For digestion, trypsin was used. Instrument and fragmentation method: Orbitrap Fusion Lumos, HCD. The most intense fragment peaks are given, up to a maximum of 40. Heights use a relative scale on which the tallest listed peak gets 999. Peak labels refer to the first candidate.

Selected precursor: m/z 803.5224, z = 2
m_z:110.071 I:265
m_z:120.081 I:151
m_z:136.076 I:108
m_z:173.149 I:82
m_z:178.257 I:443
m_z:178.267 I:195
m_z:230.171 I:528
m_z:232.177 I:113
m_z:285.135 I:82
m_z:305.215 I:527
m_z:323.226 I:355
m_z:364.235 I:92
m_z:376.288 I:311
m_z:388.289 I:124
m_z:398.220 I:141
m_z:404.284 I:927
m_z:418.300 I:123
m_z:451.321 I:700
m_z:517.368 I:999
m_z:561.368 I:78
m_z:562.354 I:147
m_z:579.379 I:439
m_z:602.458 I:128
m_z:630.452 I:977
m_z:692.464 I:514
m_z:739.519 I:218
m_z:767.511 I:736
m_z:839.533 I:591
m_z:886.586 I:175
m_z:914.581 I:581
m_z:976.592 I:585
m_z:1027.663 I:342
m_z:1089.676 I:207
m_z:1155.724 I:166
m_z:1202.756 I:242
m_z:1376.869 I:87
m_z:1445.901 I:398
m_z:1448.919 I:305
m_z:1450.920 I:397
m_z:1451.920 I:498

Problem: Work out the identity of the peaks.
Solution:
- 451.32: y1+
- 579.38: y2+
- 692.46: y3+
- 839.53: y4+
- 976.59: y5+
- 1089.68: y6+
- 1202.76: y7+
- 404.28: b1+
- 517.37: b2+
- 630.45: b3+
- 767.51: b4+
- 914.58: b5+
- 1027.66: b6+
- 1155.72: b7+
- 561.37: y2-H2O+
- 562.35: y2-NH3+
- 376.29: a1+
- 602.46: a3+
- 739.52: a4+
- 886.59: a5+
- 285.14: int(HF)
- 364.24: int(LLH)
- 398.22: int(LHF)
- 110.07: imm(H)
- 120.08: imm(F)
- 305.22: cleaved tag

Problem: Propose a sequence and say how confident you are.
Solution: (tmtpro)-VLLHFIQK(tmtpro) [0.99]

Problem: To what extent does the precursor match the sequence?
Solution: By calculation the m/z is 803.5204, which means an error of +2.4 ppm.